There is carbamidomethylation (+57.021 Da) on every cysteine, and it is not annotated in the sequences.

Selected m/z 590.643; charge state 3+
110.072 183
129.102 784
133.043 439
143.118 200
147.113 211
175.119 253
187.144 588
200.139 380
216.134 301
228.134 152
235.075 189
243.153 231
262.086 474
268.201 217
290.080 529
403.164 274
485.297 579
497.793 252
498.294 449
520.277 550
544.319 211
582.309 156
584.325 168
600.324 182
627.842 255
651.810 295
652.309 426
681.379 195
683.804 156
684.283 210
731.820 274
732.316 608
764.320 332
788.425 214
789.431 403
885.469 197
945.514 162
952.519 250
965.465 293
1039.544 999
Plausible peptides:
1. CELISKPNFHQQLR [99%]
Monoisotopic mass: 1768.9043 Da; Share of listed intensity explained: 34%; Order not shown by the fragments: C1-E2, P7-F9, Q11-L13
Fragment ions:
m/z 110.072: immonium H
m/z 133.043: a(1)
m/z 175.119: y(1)
m/z 262.086: a(2)
m/z 290.080: b(2)
m/z 403.164: b(3)
m/z 520.277: y(8)²⁺
m/z 544.319: y(4)
m/z 584.325: y(9)²⁺
m/z 627.842: y(10)²⁺
m/z 681.379: y(5)
m/z 1039.544: y(8)

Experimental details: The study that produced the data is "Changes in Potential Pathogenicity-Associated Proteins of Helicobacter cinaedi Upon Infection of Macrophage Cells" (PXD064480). Sample from Helicobacter cinaedi CCUG 18818 = ATCC BAA-847. Recorded for this sample: strain: ATCC BAA-847. Protease used: trypsin. The experiment used Q Exactive HF as its mass spectrometer.